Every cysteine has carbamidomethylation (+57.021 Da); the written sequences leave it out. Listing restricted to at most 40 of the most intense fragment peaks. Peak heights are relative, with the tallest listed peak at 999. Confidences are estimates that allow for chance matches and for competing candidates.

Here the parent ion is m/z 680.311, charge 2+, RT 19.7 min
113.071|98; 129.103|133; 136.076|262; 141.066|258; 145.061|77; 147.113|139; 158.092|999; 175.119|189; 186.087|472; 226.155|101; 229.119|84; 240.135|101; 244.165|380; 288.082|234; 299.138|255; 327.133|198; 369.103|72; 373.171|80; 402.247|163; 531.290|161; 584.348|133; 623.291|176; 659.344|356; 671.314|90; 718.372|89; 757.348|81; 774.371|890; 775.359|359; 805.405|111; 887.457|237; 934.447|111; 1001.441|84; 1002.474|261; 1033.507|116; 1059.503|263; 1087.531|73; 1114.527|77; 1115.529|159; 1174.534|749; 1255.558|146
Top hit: NAN[Deamidated]GDIDQENLR
Chance of being right: 99%
Mods: deamidation on N3 | Intensity explained: 60% | Backbone bonds with an ion: 10 of 11 | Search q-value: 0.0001 | Observed mass: 1358.607 Da
Identified fragments:
158.092,a2
175.119,y1
186.087,b2
229.119,int DI
288.082,int N[Deamidated]GD
402.247,y3
531.290,y4
623.291,y11²⁺
659.344,y5
671.314,parent-H2O²⁺
757.348,y6-NH3
774.371,y6
887.457,y7
1002.474,y8
1059.503,y9
1174.534,y10

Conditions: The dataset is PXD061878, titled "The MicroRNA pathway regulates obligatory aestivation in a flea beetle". Taxon: Psylliodes chrysocephalus. Sample conditions: material: whole body, adult females (pool of 4). Digested with trypsin. The spectra come from Q Exactive, and fragmentation was by HCD.